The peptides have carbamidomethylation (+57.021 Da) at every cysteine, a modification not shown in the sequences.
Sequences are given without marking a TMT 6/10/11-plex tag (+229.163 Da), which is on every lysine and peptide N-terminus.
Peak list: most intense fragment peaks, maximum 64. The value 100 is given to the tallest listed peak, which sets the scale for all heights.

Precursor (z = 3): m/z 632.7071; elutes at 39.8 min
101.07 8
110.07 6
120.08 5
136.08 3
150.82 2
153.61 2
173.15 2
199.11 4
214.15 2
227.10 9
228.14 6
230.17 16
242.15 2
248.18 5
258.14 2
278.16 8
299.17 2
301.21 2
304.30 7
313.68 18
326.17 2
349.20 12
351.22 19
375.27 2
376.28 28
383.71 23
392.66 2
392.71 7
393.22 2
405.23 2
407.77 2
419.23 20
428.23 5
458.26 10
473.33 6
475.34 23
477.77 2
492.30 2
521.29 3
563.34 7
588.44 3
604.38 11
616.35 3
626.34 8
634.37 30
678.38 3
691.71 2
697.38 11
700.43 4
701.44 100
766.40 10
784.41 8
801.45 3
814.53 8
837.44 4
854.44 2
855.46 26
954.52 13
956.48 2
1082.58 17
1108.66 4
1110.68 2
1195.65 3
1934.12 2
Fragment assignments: 376.28 y1 | 475.34 y2 | 604.38 y3 | 701.44 y4 | 351.22 y4²⁺ | 814.53 y5 | 407.77 y5²⁺ | 458.26 b2 | 626.34 b4 | 697.38 b5 | 784.41 b6 | 855.46 b7 | 954.52 b8 | 1082.58 b9 | 1195.65 b10 | 766.40 b6-H2O | 837.44 b7-H2O | 199.11 int. PE-CO | 214.15 int. QI-CO | 227.10 int. PE | 228.14 int. VQ | 242.15 int. QI | 258.14 int. SAV | 299.17 int. AVQ | 326.17 int. PEV | 101.07 imm(Q) | 230.17 tag ion
Hits: {"NNPAASAVQIPEVK": "99%"}
Modifications: only the fixed ones | Theoretical neutral mass: 1895.0882 Da | Explained intensity: 62% | Protein match: Zinc finger RNA-binding protein (Zfr, Q562A2) | Protein positions: 527-540 | Order not fixed by the main ion series: N1-N2, P3-A4

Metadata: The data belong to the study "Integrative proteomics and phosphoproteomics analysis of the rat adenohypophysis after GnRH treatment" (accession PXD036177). Sample origin: Rattus norvegicus. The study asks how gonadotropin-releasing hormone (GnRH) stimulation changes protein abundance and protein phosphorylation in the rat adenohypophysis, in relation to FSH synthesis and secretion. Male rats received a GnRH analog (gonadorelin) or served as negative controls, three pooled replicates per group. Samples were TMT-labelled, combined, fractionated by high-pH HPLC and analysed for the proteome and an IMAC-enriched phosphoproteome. Sample details: material: adenohypophysis; multiplexed conditions: negative control and GnRH (gonadorelin) treated. Protease for the digest: trypsin. Spectra from Q Exactive HF, fragmentation method HCD.